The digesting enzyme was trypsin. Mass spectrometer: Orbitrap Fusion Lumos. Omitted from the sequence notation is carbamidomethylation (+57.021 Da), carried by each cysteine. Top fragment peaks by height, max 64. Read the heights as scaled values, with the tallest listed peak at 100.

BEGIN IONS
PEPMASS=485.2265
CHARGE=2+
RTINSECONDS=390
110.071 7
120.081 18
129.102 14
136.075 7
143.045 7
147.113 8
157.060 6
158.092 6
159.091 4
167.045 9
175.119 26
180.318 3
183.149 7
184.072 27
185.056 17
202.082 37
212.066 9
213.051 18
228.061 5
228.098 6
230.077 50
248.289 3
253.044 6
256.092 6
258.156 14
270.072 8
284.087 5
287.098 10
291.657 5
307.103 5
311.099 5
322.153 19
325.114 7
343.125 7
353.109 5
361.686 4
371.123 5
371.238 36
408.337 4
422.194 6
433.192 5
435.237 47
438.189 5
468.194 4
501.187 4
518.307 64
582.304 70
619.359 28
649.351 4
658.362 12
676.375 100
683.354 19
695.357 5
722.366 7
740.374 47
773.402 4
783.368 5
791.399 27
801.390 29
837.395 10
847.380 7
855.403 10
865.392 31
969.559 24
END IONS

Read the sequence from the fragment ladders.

The precursor is at m/z 485.2265, its charge is 2+, and its neutral mass is 968.438 Da.

Take water plus a proton (19.018) as the start and read the y series from the C-terminus:
y1 175.119: +156.101 = R
y2 322.153: +147.034 = M(+15.99)
y3 435.237: +113.084 = L/I
y4 582.304: +147.067 = F
y5 683.354: +101.050 = T
y6 740.374: +57.020 = G
y7 855.403: +115.029 = D
Subtracting the last y ion from MH+: 114.04 = N

Series: b; read from: N-terminus; start: a proton (1.007):
b2 230.077: +229.070 = a mass that would fit D + N
b3 287.098: +57.021 = G

NDGTFLM[Oxidation]R matches; calculated mass 968.439 Da. The mass differences alone cannot distinguish L from I.

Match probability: 99%
Assignments: 175.119 = y1 +R; 322.153 = y2 +M[Oxidation]; 435.237 = y3 +L; 582.304 = y4 +F; 291.657 = y4^2; 683.354 = y5 +T; 740.374 = y6 +G; 855.403 = y7 +D; 230.077 = b2 +ND; 287.098 = b3 +G; 158.092 = y1-NH3; 258.156 = y2-CH4SO; 371.238 = y3-CH4SO; 518.307 = y4-CH4SO; 619.359 = y5-CH4SO; 676.375 = y6-CH4SO; 722.366 = y6-H2O; 361.686 = y6-H2O^2; 791.399 = y7-CH4SO; 837.395 = y7-H2O; 212.066 = b2-H2O; 213.051 = b2-NH3; 270.072 = b3-NH3; 371.123 = b4-NH3; 202.082 = a2; 120.081 = imm F